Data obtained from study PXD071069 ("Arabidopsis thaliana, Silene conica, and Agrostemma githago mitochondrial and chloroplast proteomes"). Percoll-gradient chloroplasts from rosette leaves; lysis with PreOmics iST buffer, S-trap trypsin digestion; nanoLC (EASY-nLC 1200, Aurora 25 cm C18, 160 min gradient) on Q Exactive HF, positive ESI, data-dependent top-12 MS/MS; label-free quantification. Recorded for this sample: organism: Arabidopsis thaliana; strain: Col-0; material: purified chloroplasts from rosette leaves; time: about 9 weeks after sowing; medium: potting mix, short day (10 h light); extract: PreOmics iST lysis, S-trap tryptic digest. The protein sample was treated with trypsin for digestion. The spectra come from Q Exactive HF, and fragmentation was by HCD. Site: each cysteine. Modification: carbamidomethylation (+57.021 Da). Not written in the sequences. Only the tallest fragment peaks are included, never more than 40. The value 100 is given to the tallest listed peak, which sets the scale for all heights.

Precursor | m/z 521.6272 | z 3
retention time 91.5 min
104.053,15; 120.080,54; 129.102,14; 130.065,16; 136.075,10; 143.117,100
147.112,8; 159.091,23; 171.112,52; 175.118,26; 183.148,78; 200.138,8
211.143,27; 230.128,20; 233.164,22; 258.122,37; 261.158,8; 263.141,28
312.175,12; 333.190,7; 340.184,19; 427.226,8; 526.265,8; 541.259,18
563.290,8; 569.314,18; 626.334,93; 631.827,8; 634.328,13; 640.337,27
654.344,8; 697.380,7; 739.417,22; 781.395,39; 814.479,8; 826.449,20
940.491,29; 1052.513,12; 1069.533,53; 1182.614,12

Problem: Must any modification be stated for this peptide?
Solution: No, none to report.

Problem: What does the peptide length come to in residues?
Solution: It contains 15 residues.

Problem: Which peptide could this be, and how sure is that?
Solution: {"AVLPIENSLGGSIHR": 0.99}

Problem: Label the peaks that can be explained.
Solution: 175.118 y1, 312.175 y2, 569.314 y5, 626.334 y6, 739.417 y7, 826.449 y8, 940.491 y9, 1069.533 y10, 1182.614 y11, 640.337 y12(2+), 427.226 y12(3+), 171.112 b2, 1052.513 y10-NH3, 526.265 y10-H2O(2+), 631.827 y12-NH3(2+), 143.117 a2, 183.148 internal LP-CO, 211.143 internal LP, 340.184 internal PIE, 541.259 internal PIENS, 654.344 internal PIENSL